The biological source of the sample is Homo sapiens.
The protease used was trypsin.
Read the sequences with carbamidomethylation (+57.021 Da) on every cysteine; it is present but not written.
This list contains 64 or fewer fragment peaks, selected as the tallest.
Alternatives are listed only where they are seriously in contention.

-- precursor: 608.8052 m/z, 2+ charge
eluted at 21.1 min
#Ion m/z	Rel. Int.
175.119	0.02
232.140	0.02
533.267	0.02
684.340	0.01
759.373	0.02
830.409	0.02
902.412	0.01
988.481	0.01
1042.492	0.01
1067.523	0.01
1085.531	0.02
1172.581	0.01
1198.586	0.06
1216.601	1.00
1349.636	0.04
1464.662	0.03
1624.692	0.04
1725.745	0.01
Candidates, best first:
- GGPGTASRPSSSR	0.60
- none of these	0.40
Observed mass: 1215.596 Da
What each peak is: y1 175.12 | y5 533.27 | b8 684.34 | y7-NH3 759.37 | y8-NH3 830.41 | y10-NH3 988.48 | b12 1042.49 | y11-NH3 1085.53 | parent 1216.60